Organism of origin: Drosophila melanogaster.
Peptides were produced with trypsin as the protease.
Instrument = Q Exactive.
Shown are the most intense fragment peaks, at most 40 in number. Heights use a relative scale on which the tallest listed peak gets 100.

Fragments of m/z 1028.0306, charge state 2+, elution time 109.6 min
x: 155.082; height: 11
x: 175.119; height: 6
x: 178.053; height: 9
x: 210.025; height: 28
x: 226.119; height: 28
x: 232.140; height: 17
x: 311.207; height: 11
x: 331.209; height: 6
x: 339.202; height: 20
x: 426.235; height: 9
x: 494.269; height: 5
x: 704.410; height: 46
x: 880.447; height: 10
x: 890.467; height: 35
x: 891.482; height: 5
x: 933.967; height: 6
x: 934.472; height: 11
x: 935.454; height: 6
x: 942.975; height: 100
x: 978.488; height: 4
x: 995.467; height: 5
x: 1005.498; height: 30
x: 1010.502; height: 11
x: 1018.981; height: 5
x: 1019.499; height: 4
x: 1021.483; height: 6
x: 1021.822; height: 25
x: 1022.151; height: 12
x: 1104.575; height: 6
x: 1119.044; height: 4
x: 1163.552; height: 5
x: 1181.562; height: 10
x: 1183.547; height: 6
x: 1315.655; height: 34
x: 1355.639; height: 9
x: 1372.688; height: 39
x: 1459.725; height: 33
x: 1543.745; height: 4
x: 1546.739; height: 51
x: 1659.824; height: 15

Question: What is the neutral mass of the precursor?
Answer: Take the m/z, subtract 1.00728, multiply what remains by 2, and you get 2054.047 Da.

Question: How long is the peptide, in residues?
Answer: Length: 21 residues.

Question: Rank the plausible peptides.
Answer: VAPGALSSGPNVDGEPLYVGR
Estimated confidence: confident, 99%

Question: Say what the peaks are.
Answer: y19++ 942.975 | y15+ 1546.739 | y6+ 704.410 | y13+ 1372.688 | y8+ 890.467 | y12+ 1315.655 | y14+ 1459.725 | y9+ 1005.498 | internal-APG 226.119 | internal-PGAL 339.202 | y2+ 232.140 | y16+ 1659.824 | internal-PG 155.082 | b11-NH3+ 934.472 | y13-NH3+ 1355.639 | internal-PGALS 426.235 | y3+ 331.209 | y10+ 1104.575 | y19-H2O++ 933.967 | y1+ 175.119 | y4+ 494.269 | y20++ 978.488 | precursor-NH3++ 1019.499 | b17-H2O+ 1543.745

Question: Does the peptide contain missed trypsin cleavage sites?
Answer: None present.